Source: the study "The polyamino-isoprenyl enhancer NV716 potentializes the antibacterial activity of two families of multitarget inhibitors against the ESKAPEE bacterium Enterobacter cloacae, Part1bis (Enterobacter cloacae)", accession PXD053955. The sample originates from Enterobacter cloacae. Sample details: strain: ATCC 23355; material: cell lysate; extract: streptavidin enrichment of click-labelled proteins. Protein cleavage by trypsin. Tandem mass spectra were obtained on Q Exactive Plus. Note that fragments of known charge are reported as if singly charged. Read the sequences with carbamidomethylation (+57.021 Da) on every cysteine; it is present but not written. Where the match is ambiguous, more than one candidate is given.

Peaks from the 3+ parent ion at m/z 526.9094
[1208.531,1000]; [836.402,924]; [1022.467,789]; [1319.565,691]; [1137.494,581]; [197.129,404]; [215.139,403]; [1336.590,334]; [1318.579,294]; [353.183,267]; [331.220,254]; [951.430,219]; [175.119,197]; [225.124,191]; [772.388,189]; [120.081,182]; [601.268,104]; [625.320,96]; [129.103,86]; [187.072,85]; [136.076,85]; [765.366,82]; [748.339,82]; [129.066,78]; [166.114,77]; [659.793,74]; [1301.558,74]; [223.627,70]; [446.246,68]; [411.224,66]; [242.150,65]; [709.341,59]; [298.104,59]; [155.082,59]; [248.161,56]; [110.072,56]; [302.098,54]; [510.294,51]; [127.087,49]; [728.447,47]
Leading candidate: ELQADADAFGDDRR - almost certain, 99%
PTMs: none | Formula: C64H99N21O26 | Calculated mass: 1577.7070 Da | Precursor mass error: -0.4 ppm | Matched intensity: 82% | Backbone bonds with an ion: 10 of 13 | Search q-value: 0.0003
Labelled peaks:
1208.531,y11
836.402,y7
1022.467,y9
1319.565,y12-NH3
1137.494,y10
215.139,a2
1336.590,y12
1318.579,y12-H2O
353.183,b3-H2O
331.220,y2
951.430,y8
175.119,y1
225.124,b2-H2O
120.081,imm(F)
601.268,y5-NH3
187.072,internal AD
765.366,y6
748.339,y6-NH3
166.114,y2++
659.793,y12-H2O++
223.627,y3++
446.246,y3
242.150,internal LQ
302.098,internal DAD